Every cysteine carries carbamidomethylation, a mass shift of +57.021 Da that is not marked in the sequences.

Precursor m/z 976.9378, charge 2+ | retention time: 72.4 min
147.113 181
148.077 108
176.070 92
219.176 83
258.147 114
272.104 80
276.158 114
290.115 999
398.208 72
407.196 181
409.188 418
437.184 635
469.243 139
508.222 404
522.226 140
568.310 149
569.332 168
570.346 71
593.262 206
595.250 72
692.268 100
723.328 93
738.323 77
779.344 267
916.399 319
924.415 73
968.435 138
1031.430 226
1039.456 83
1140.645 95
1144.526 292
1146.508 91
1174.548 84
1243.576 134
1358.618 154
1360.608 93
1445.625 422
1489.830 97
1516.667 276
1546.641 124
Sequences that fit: {"(fo)-FNFASDVLDHWADMEK": "90%"}
Formula: C88H121N21O28S; Calculated mass: 1951.8411 Da; Precursor mass error: +10.2 ppm; Matched intensity: 81%; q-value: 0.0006; Order not shown by the fragments: none
Fragment matches: 147.113 y1 | 148.077 a1 | 176.070 b1 | 258.147 y2-H2O | 272.104 b2-H2O | 276.158 y2 | 290.115 b2 | 407.196 y3 | 409.188 a3 | 437.184 b3 | 508.222 b4 | 522.226 y4 | 593.262 y5 | 595.250 b5 | 692.268 b6-H2O | 723.328 y12^2+ | 779.344 y6 | 916.399 y7 | 1031.430 y8 | 1144.526 y9 | 1243.576 y10 | 1358.618 y11 | 1360.608 b11 | 1445.625 y12 | 1516.667 y13 | 1546.641 b13

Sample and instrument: Derived from Homo sapiens. Recorded for this sample: material: kidney biopsy, formalin-fixed paraffin-embedded; clinical group: focal segmental glomerulosclerosis (children). The digest was prepared with trypsin. For these measurements the instrument was Q Exactive HF and fragmentation was done by HCD.